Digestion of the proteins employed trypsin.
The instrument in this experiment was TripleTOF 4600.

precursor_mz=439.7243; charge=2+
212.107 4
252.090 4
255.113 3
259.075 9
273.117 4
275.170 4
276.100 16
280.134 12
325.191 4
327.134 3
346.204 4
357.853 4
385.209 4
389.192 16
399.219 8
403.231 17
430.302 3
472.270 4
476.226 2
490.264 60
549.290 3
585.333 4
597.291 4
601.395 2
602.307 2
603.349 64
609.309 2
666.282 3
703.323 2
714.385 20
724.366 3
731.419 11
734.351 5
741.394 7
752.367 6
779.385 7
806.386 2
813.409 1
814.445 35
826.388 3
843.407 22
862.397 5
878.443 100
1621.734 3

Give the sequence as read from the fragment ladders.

The precursor at m/z 439.7243, charge 2+, has a neutral mass of 877.434 Da.

From the C-terminus, the y series, with water plus one proton (19.018) as its origin:
y ion 275.170: +256.152 = a gap consistent with K + Q
y ion 346.204: +71.034 = A
y ion 403.231: +57.027 = G
y ion 490.264: +87.033 = S
y ion 603.349: +113.085 = L/I
y ion 731.419: +128.070 = Q
Remaining mass between the last y ion and MH+: 147.02 = M(+15.99)

We read the b series from the N-terminus, starting from a proton (1.007):
b2 276.100: +275.093 = a gap consistent with M(+15.99) + Q
b3 389.192: +113.092 = L/I
b4 476.226: +87.034 = S

Together the steps give M[Oxidation]QLSGA[256.152], with each open stretch written as its mass. Each L may be isoleucine.

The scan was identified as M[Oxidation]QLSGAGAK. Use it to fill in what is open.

- GAK: calculated 256.154, observed 256.152
The whole peptide comes to 877.433 Da, against 877.434 measured.

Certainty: 99%
What each peak is: 275.17 (y3), 346.20 (y4), 403.23 (y5), 490.26 (y6), 603.35 (y7), 731.42 (y8), 276.10 (b2), 389.19 (b3), 476.23 (b4), 585.33 (y7-H2O), 714.39 (y8-NH3), 259.08 (b2-NH3), 325.19 (b3-CH4SO), 878.44 (precursor)